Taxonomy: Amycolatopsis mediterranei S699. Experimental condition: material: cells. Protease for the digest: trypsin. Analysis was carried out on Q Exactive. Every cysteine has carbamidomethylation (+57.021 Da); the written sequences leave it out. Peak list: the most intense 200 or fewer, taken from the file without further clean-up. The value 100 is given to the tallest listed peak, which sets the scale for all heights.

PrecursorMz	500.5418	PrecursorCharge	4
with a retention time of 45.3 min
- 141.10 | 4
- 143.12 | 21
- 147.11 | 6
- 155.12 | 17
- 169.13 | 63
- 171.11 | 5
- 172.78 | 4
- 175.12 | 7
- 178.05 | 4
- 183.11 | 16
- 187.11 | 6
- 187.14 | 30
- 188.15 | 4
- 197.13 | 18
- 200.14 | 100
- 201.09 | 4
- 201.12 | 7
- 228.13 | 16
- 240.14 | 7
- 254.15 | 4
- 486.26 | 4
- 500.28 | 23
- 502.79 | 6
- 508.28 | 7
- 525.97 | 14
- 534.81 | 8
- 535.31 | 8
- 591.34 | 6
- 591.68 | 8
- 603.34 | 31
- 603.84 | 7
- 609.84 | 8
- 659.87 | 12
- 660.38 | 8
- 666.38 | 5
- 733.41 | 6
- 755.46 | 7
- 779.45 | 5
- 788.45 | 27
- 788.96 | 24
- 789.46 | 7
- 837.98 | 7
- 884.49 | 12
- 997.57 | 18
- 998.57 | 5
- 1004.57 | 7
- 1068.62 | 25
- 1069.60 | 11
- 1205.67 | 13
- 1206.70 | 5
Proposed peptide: NIPVGTVIHAIELRPGGGAK (99%)
Mods: none
Precursor mass error: +0.3 ppm
Bonds covered: 11 of 19
From protein: Large ribosomal subunit protein uL2 (rplB, A0A9R0NRE5)
Neutral mass: 1998.138 Da
Stretches of unproven order: N1-I2, G5-V7, L13-R14, P15-A19
Identified fragments:
- y1, 147.11
- y6, 486.26
- y8, 755.46
- y9, 884.49
- y10, 997.57
- y11, 1068.62
- y11^2, 534.81
- y12, 1205.67
- y12^2, 603.34
- y13^2, 659.87
- y16^2, 788.45
- y16^3, 525.97
- y17^2, 837.98
- y18^3, 591.34
- b2, 228.13
- y2-NH3, 201.12
- y16-H2O^2, 779.45
- a2, 200.14
- int PV-CO, 169.13
- int PV, 197.13
- int PVG, 254.15
- y11^2 isotope, 535.31
- y18^3 isotope, 591.68
- y12^2 isotope, 603.84
- y16^2 isotope, 788.96
- y16^2 2nd isotope, 789.46
- y10 isotope, 998.57